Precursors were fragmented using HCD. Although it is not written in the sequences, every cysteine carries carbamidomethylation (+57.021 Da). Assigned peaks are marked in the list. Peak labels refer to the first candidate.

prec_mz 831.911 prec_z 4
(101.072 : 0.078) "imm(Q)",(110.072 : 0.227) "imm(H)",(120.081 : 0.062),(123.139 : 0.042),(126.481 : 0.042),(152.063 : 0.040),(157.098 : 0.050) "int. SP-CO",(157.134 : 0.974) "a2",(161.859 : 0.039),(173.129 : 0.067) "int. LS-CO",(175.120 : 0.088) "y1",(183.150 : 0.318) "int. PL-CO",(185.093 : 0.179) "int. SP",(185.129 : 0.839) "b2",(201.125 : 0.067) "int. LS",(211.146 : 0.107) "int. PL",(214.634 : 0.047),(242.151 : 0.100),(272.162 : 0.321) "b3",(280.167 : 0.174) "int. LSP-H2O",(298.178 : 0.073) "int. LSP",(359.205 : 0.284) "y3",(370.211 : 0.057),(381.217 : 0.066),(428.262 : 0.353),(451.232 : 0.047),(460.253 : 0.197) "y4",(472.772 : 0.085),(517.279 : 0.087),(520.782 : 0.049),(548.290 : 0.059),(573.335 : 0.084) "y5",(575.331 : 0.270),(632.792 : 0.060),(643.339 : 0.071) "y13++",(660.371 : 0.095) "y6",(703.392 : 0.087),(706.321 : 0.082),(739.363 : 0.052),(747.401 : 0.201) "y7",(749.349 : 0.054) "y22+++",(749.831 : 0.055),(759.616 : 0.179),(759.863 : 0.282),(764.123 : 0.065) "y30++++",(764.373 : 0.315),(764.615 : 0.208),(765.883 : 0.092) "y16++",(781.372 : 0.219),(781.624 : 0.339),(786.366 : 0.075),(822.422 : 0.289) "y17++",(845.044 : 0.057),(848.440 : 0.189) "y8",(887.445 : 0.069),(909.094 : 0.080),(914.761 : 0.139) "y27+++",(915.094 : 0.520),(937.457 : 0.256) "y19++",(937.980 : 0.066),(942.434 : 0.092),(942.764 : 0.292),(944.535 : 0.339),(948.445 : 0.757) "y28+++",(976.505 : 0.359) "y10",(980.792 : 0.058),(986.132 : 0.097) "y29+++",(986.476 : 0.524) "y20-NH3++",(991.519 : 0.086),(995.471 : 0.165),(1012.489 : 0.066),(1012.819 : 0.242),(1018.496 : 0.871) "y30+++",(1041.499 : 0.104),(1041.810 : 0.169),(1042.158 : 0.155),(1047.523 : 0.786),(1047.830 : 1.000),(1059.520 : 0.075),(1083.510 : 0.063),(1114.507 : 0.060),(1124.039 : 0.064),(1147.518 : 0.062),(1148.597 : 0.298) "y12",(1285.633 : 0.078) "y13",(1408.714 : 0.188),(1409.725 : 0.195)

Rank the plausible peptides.
ALSPLTSSGHQEQDTELGSTHTAGATSSLTPSR (almost certain)